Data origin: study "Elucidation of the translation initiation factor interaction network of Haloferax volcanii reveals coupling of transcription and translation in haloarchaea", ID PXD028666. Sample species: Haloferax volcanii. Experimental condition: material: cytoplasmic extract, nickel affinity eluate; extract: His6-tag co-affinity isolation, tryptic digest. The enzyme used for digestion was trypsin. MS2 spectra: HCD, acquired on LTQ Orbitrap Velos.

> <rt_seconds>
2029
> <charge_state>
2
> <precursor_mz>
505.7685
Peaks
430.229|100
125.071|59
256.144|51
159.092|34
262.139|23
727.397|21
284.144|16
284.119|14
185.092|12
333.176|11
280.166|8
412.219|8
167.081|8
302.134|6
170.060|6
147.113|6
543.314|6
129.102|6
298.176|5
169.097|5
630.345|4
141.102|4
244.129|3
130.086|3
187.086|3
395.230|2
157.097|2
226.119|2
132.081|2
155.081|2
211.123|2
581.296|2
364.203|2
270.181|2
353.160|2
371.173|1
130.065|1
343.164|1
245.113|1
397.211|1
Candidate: PWPSIPADK (confident, 99%)
Modified residues: none; Molecular formula: C48H71N11O13; Calculated mass: 1009.5233 Da; Intensity explained: 74%; Bonds covered: 7 of 8; Species: Haloferax volcanii; Neutral mass: 1009.522 Da
Ions assigned:
430.23: y4
256.14: a2
159.09: W immonium
262.14: y2
727.40: y7
185.09: internal PS
333.18: y3
280.17: internal PSI-18
412.22: y4-18
167.08: internal PS-18
147.11: y1
543.31: y5
129.10: y1-18
298.18: internal PSI
169.10: internal PA
630.35: y6
141.10: internal PA-28
244.13: y2-18
130.09: y1-17
395.23: internal PSIP
157.10: internal PS-28
581.30: internal PSIPAD
364.20: y7(2+)
353.16: internal WPS-18
371.17: internal WPS
245.11: y2-17
397.21: internal IPAD